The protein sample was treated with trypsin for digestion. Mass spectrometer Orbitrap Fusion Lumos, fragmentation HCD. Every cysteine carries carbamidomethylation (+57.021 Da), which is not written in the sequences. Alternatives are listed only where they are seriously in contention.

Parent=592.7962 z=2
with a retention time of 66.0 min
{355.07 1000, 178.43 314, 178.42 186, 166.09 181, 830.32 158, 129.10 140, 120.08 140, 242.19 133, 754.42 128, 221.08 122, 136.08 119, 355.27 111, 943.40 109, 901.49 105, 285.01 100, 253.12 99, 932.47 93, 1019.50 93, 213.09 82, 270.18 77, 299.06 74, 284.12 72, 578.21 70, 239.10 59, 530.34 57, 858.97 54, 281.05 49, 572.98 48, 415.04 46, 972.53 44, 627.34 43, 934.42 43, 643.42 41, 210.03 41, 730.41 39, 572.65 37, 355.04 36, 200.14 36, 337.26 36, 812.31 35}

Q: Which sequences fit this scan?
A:
  IKIPDYSDSF [near certain, 99%]

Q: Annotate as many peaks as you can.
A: 166.09 y1; 253.12 y2; 830.32 y7; 943.40 y8; 242.19 b2; 355.27 b3; 730.41 b6; 932.47 b8; 1019.50 b9; 812.31 y7-H2O; 337.26 b3-H2O; 578.21 internal-PDYSD; 120.08 immonium F; 136.08 immonium Y

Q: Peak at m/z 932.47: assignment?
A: Identity of m/z 932.47: b8 - the first 8 residues (IKIPDYSD), charge 1+.

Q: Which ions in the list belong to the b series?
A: b2, b3, b6, b8 and b9.

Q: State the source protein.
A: Bactericidal permeability-increasing protein (BPI, P17213), residues 63 to 72.

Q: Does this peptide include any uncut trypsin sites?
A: 1 found, after K2.